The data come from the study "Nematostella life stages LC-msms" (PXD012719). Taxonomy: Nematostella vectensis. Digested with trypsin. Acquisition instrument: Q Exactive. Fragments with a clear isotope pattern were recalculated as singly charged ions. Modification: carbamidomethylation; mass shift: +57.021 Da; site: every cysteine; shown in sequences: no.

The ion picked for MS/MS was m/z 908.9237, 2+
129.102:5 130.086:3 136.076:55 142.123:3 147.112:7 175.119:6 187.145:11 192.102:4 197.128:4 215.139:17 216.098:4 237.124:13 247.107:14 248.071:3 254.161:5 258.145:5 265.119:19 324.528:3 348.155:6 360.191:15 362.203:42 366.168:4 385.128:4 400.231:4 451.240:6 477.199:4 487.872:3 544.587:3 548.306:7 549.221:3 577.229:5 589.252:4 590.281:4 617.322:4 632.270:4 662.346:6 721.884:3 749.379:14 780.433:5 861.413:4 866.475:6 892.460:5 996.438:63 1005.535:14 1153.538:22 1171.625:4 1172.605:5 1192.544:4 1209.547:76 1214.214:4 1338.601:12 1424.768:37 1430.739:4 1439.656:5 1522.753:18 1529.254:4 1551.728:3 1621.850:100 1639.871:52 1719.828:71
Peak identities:
  129.10 y1-H2O
  130.09 y1-NH3
  136.08 Imm-Y
  147.11 y1
  187.15 a2
  197.13 b2-H2O
  215.14 b2
  216.10 internal-SQ
  237.12 internal-TY-CO
  247.11 internal-TY-H2O
  248.07 internal-SC
  258.15 y2-NH3
  265.12 internal-TY
  348.16 internal-TYT-H2O
  360.19 b3-H2O
  362.20 y3
  366.17 internal-TYT
  548.31 y5
  590.28 b5-H2O
  662.35 y6
  749.38 y7
  996.44 y9
  1209.55 y12
  1338.60 y13
  1439.66 y14
Sequence: LTYTEGGVSCSNSVSQK [secure]
Mods: only the fixed ones; Calculated mass: 1815.8309 Da; Intensity explained: 49%; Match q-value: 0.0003; Measured neutral mass: 1815.833 Da; Residues whose order the peaks leave open: L1-T2, G6-V8, S9-C10, S13-V14, S15-Q16